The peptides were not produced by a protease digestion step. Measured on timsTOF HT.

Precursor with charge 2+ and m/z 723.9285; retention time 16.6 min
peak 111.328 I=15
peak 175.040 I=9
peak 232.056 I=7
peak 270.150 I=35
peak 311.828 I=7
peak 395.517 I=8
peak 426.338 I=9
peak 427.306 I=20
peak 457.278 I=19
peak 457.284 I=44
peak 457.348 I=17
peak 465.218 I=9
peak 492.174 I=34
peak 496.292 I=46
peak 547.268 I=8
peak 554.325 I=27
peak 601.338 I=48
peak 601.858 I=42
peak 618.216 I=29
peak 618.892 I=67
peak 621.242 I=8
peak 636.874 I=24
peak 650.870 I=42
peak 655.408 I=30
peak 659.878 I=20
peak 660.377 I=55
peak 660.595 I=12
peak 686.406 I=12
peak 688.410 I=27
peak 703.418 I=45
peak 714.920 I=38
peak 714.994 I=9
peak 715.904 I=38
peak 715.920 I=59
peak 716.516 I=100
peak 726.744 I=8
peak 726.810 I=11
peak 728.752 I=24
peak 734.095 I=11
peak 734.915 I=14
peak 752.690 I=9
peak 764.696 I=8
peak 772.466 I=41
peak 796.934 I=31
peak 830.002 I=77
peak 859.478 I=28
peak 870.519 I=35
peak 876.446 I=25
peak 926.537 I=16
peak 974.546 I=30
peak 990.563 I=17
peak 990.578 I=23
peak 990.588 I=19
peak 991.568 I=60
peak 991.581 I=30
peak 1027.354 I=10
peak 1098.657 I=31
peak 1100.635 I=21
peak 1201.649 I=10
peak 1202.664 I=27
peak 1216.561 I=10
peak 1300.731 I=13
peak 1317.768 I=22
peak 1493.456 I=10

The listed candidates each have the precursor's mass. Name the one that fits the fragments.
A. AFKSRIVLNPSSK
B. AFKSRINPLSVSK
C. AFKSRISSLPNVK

(C)
For the b and y ions, the match counts are 5 for A, 5 for B and 9 for C.

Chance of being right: 0.98
Marked peaks: 457.278 = y4; 601.338 = b11++; 650.870 = b12++; 686.406 = b6-NH3; 688.410 = y12++; 703.418 = b6; 714.920 = precursor-H2O++; 859.478 = b8-H2O; 990.578 = b9; 1100.635 = y10; 1201.649 = b11; 1300.731 = b12